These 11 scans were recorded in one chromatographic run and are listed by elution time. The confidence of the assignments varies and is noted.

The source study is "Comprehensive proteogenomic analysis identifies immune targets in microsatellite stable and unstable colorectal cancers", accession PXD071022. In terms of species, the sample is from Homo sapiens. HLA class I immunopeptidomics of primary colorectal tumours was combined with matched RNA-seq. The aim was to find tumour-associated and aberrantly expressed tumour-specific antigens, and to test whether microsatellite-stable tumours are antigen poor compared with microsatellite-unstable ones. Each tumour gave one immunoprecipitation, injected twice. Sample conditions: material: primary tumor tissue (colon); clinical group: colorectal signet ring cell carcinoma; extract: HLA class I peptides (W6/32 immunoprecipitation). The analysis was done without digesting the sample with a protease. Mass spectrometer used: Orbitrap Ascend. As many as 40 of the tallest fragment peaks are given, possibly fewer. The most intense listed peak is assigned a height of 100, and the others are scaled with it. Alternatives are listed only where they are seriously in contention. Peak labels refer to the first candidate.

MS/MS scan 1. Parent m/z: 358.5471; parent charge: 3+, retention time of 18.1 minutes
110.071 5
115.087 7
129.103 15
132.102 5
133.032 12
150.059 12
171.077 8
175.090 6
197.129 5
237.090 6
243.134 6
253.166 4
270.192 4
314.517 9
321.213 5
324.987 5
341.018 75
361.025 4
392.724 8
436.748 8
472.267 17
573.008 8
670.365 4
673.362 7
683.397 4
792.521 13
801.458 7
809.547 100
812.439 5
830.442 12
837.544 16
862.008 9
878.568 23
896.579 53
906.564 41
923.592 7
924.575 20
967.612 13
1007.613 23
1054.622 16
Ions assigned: nothing assigned
Peptide: no confident match

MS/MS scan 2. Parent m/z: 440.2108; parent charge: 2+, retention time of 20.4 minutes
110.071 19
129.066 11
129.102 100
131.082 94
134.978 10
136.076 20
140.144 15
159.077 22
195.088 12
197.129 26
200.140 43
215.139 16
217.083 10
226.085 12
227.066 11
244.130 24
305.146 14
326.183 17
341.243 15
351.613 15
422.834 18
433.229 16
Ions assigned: nothing assigned
Peptide: no confident match

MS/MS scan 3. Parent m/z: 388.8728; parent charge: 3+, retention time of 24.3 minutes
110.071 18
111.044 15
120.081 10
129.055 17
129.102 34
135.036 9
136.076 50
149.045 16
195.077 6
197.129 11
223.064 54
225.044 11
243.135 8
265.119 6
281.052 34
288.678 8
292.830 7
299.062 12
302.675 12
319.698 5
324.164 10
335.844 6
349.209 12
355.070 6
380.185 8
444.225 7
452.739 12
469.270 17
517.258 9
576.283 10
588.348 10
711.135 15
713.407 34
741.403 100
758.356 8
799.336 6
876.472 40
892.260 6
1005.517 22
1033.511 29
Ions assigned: 741.403 [b6]; 136.076 [imm Y]; 713.407 [a6]; 1033.511 [b8]; 1005.517 [a8]; 110.071 [imm H]; 302.675 [b5++]; 452.739 [b7++]; 517.258 [b8++]; 243.135 [y2-H2O]; 444.225 [b7-NH3++]
Peptide: RRGPHHYEL
Conf.: 0.85
Lower-ranked matches: something else (prob. 0.15)
Explained intensity: 43% | Backbone bonds with an ion: 4 of 8

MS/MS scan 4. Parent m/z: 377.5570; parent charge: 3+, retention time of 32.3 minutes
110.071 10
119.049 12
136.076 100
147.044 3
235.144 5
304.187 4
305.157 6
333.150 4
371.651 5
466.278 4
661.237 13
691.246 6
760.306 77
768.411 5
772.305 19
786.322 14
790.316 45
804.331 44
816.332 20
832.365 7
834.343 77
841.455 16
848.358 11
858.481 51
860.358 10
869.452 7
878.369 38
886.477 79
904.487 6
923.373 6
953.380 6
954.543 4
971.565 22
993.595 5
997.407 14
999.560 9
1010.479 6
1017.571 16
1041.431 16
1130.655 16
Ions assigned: 886.477 [b7]; 858.481 [a7]; 971.565 [a8]; 1130.655 [p]; 110.071 [imm H]; 999.560 [b8]; 869.452 [b7-NH3]; 993.595 [y8]
Peptide: HIRDRAHIL
Conf.: 0.70
Lower-ranked matches: something else (prob. 0.30)

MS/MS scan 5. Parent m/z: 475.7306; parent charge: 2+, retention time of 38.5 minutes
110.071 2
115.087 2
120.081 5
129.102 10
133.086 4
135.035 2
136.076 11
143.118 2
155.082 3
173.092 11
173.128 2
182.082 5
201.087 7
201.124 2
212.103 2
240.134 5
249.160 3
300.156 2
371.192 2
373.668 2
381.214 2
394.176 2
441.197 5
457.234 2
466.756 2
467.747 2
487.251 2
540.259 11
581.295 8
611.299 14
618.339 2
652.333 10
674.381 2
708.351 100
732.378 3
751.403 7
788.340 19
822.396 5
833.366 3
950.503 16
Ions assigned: 708.351 [y6]; 611.299 [y5]; 136.076 [imm Y]; 540.259 [y4]; 182.082 [y1]; 240.134 [int. PAA]; 822.396 [y7]; 212.103 [int. NP]; 394.176 [b5-NH3]
Peptide: GANPAARMY
Conf.: 0.98
Lower-ranked matches: nothing close
Explained intensity: 51% | Backbone bonds with an ion: 5 of 8
Likely also present: AEVAAEKSF [z=2] - 201.087 [b2]; 300.156 [b3]; 371.192 [b4]; 381.214 [y3]; 581.295 [y5]; 652.333 [y6]; 751.403 [y7]

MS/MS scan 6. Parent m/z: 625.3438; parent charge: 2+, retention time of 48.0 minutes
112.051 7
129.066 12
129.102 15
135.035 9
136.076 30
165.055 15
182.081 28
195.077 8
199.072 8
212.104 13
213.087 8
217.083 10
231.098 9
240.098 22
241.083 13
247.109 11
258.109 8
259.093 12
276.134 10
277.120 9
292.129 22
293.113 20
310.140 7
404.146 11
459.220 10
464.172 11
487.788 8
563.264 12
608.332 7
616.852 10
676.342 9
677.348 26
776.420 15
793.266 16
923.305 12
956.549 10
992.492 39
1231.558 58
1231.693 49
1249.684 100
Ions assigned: 1249.684 [p]; 241.083 [b2-H2O]; 259.093 [b2]; 276.134 [y2-H2O]; 956.549 [b8]; 277.120 [y2-NH3]; 231.098 [a2]; 487.788 [y8-NH3++]
Peptide: EEVKKTLQQF
Conf.: 0.45
Lower-ranked matches: something else (prob. 0.55)

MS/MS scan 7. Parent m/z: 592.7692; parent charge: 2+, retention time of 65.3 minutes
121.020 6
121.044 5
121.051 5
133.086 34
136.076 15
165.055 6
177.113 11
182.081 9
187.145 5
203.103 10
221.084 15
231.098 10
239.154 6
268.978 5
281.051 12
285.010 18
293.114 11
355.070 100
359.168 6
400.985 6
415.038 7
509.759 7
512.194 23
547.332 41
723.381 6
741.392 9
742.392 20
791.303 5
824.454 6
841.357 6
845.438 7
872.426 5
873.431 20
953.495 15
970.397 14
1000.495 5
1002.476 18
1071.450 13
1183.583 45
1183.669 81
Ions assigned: 136.076 [imm Y]; 970.397 [y7]; 1071.450 [y8]; 182.081 [y1]; 841.357 [y6]; 187.145 [a2]
Peptide: ITEYMEHVY
Conf.: 0.90
Lower-ranked matches: nothing close
Explained intensity: 9% | Backbone bonds with an ion: 4 of 8

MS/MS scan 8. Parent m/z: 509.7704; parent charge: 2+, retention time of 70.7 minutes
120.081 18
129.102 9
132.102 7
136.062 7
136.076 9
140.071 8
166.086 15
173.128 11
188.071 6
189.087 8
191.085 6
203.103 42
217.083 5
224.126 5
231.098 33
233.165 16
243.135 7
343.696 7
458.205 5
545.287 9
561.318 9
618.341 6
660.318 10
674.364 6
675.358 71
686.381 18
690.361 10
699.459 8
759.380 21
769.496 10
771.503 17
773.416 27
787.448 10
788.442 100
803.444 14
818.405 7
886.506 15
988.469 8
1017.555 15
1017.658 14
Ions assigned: 788.442 [y7]; 675.358 [y6]; 203.103 [a2]; 231.098 [b2]; 618.341 [y5]
Peptide: TEIGIRSGW
Conf.: 0.90
Lower-ranked matches: nothing close
Explained intensity: 40% | Backbone bonds with an ion: 3 of 8

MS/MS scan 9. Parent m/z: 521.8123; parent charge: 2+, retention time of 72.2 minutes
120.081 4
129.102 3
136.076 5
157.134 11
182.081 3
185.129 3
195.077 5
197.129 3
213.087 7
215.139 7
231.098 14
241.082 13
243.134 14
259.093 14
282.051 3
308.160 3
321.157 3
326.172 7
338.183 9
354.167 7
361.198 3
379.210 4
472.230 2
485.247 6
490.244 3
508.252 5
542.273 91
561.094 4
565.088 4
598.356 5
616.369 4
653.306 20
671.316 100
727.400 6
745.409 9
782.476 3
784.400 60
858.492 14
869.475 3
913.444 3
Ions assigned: 243.134 [y2-H2O]; 858.492 [y7]; 157.134 [a2]; 745.409 [y6]; 727.400 [y6-H2O]; 598.356 [y5-H2O]; 616.369 [y5]; 782.476 [b7]; 185.129 [b2]
Peptide: ALIEQKVEL
Conf.: 0.90
Lower-ranked matches: nothing close
Explained intensity: 14% | Backbone bonds with an ion: 4 of 8
Likely also present: EEIEGFRY [z=2] - 182.081 [y1]; 259.093 [b2]; 338.183 [y2]; 542.273 [y4]; 671.316 [y5]; 784.400 [y6]; 913.444 [y7]

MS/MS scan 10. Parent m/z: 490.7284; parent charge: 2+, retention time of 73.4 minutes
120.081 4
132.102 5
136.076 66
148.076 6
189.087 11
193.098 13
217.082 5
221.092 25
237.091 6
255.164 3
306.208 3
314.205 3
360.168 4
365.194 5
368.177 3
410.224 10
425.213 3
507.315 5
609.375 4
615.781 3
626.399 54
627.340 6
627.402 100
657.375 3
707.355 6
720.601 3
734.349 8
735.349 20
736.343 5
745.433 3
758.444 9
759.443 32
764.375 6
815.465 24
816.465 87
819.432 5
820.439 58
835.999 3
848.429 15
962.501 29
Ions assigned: nothing assigned
Peptide: no reliable match

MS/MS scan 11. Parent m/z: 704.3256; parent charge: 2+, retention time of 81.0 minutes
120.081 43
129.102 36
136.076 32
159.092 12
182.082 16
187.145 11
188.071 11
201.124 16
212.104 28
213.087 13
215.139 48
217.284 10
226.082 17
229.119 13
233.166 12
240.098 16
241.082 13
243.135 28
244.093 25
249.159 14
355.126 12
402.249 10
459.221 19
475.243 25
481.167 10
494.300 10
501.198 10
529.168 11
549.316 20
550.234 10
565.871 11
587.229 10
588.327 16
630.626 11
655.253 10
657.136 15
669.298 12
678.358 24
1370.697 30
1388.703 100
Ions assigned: nothing assigned
Peptide: unassigned